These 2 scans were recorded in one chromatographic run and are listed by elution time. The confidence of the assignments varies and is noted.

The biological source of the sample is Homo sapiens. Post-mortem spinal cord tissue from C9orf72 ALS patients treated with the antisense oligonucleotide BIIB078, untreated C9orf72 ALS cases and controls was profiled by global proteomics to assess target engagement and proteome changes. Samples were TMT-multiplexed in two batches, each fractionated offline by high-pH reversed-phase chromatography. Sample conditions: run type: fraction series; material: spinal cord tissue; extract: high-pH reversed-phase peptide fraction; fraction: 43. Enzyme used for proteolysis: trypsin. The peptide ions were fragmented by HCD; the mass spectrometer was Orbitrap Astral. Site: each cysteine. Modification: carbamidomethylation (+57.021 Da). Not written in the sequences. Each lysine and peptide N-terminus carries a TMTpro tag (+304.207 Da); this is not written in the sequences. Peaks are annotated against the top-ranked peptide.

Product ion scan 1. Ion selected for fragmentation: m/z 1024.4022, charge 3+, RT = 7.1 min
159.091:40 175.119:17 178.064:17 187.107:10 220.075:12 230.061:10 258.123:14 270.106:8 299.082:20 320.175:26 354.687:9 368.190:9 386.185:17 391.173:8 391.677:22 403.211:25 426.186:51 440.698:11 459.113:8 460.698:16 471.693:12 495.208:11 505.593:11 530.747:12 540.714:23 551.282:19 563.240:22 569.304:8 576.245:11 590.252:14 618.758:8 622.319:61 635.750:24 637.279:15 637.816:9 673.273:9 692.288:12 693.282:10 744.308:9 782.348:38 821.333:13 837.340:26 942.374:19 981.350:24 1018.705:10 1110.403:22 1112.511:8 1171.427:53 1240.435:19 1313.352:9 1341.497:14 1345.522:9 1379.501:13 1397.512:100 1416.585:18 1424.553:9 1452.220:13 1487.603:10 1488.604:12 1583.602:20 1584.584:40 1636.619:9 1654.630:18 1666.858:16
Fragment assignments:
175.119  y1
403.211  y3
563.240  y4
692.288  y5
821.333  y6
981.350  y7
1110.403  y8
1397.512  y11
1583.602  y12
1654.630  y13
551.282  b2
622.319  b3
782.348  b4
942.374  b5
1345.522  b9
1416.585  b10
1487.603  b11
386.185  y3-NH3
1379.501  y11-H2O
1636.619  y13-H2O
1171.427  b7-H2O
187.107  SV internal
258.123  AW internal
159.091  Imm-W
1488.604  b11 M+1
Sequence: MDACCCSVGAAWGTEECEECPMR selected as M+1 0.99
Calculated monoisotopic mass: 3069.1848 Da
Order not fixed by the main ion series: M1-D2, C6-G9, G13-E15, P21-M22

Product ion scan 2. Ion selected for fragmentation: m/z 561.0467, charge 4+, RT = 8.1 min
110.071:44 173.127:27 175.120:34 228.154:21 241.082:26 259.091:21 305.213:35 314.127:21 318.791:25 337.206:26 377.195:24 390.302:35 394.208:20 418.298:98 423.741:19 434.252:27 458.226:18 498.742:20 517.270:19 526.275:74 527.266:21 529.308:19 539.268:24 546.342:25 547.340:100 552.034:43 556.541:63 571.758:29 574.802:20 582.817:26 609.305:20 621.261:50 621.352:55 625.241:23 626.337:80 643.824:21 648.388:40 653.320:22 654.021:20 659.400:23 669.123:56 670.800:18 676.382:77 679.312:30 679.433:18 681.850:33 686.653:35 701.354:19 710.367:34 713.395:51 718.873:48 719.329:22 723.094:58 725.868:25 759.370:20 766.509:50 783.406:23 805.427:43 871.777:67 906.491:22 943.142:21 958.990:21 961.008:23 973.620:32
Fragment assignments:
175.120  y1
526.275  y6++
582.817  y7++
626.337  y8++
718.873  y10++
783.406  y11++
418.298  b1
547.340  b2
676.382  b3
805.427  b4
517.270  y6-H2O++
681.850  y9-NH3++
710.367  y10-NH3++
390.302  a1
648.388  a3
556.541  precursor-H2O++++
305.213  tag ion
Sequence: LEEEGQSLKD(-h2o)EM(ox)AR 0.55; LEEEGQSLKDE(-h2o)M(ox)AR 0.30
The peaks do not settle the modification site.